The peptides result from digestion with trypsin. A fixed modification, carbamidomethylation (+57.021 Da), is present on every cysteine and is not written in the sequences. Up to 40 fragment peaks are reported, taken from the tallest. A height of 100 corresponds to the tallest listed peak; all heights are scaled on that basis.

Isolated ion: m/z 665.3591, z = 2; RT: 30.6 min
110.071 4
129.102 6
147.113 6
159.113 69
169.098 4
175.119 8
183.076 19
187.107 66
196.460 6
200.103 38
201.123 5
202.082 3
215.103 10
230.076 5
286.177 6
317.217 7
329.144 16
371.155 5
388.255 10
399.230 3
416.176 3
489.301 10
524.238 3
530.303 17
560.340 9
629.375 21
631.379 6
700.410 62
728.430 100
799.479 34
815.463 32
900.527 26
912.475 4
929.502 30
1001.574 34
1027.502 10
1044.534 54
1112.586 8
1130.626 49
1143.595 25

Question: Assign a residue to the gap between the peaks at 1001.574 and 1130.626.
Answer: The two peaks differ by 129.052; this matches glutamate (E), residue mass 129.043.

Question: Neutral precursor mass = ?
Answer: Mass (neutral) 1328.704 Da, computed as (m/z − 1.00728) × 2.

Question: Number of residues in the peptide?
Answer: Residues: 12.

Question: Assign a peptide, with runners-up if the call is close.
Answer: AQETTVAVNLQR [very high, 99%]

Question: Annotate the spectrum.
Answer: 175.12 y1 | 183.08 b2-17 | 200.10 b2 | 201.12 int(TV) | 329.14 b3 | 530.30 y4 | 629.38 y5 | 700.41 y6 | 799.48 y7 | 900.53 y8 | 1001.57 y9 | 1130.63 y10